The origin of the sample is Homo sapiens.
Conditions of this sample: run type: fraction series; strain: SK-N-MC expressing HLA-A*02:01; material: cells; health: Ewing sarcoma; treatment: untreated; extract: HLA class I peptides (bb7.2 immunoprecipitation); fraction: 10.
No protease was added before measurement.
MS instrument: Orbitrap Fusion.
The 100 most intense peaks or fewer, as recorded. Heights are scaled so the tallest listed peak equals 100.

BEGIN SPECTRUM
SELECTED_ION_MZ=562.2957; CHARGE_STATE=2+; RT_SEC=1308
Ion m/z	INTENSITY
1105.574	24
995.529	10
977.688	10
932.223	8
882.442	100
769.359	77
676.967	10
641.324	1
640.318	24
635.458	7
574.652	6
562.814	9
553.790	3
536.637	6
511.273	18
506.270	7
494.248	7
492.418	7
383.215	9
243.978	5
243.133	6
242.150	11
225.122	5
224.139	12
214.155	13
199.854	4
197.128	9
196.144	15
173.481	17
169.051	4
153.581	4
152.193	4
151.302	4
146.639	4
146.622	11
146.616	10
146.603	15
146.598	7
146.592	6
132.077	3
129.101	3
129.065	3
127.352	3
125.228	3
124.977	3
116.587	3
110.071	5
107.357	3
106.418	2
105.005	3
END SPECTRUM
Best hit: QLLEEQHRA
Match confidence: confident
Mass error: -1.2 ppm
Explained intensity: 55%
Bond coverage: 6 of 8
Order not shown by the fragments: H7-A9
Annotation: Imm-H = 110.071 | a2 = 214.155 | b2-H2O = 224.139 | b2-NH3 = 225.122 | b2 = 242.150 | int. LE = 243.133 | y3 = 383.215 | y4-NH3 = 494.248 | y4 = 511.273 | y5 = 640.318 | y5 isotope = 641.324 | y6 = 769.359 | y7 = 882.442 | y8 = 995.529